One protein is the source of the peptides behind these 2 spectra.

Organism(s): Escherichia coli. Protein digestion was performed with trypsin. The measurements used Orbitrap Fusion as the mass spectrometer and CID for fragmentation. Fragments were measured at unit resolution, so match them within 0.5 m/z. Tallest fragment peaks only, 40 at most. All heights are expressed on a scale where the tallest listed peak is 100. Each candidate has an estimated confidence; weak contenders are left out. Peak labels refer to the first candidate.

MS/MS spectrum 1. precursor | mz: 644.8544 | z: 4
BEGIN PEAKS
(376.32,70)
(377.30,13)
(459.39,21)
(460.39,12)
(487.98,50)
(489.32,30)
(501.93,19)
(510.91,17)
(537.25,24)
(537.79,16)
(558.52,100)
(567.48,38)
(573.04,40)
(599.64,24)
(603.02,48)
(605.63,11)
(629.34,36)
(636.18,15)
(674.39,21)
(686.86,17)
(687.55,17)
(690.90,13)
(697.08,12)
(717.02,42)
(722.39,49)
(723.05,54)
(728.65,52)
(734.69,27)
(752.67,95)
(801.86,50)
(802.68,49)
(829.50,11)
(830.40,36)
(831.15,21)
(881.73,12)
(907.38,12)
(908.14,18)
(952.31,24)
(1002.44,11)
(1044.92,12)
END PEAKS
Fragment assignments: y1 +K[TMT6plex] = 376.32, y2 +I = 489.32, y4 +GQ = 674.39, y7^2+ +TAA = 459.39, y8^2+ +G = 487.98, y9^2+ +V = 537.25, y10^2+ +A = 573.04, y11^2+ +L = 629.34, y12^2+ +D = 686.86, y13^2+ +A = 722.39, y15^2+ +TI = 829.50, b8^2+ = 510.91, b12^2+ = 717.02, b13^2+ +A = 752.67, b14^2+ +V = 801.86, b15^2+ +G = 830.40, b18^2+ +TAA = 952.31, b20^2+ +GQ = 1044.92, b8-H2O = 1002.44, y1 isotope = 377.30
Top candidate: [TMT6plex]-SGETEDATIADLAVGTAAGQIK[TMT6plex]
Assignment confidence: secure, 99%
Close rivals: none in contention

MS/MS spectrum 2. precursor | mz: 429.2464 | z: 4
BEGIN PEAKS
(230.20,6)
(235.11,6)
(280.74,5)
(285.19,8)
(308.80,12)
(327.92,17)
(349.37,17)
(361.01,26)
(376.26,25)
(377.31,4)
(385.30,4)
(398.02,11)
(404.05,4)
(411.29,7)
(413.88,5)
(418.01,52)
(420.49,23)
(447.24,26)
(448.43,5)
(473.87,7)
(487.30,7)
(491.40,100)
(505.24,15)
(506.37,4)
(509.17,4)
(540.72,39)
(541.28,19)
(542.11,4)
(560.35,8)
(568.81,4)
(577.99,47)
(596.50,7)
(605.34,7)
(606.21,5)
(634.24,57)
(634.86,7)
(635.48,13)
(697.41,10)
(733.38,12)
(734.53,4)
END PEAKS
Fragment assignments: y1 +K[TMT6plex] = 376.26, y2 +A = 447.24, y3 +L = 560.35, y3^2+ = 280.74, y4 +H = 697.41, y4^2+ = 349.37, y5^2+ +H = 418.01, y6^2+ +F = 491.40, y6^3+ = 327.92, y7^2+ +V = 540.72, y8^2+ +E = 605.34, b3 +[TMT6plex]-MGS = 505.24, b5 +EV = 733.38, b7^2+ +FH = 509.17, b8^2+ +H = 577.99, b3-H2O = 487.30, y7^3+ or b1 = 361.01, b4 or b9^2+ = 634.24, y1 isotope = 377.31, y2 isotope = 448.43, b3 isotope = 506.37, b5 isotope = 734.53
Top candidate: [TMT6plex]-MGSEVFHHLAK[TMT6plex]
Assignment confidence: secure, 99%
Close rivals: none in contention

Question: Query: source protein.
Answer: Enolase (eno, P0A6Q1).

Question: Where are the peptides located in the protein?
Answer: MGSEVFHHLAK (185-195), SGETEDATIADLAVGTAAGQIK (372-393).

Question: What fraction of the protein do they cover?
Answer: Of the 432 residues in the protein, the peptides cover 33, or 8%.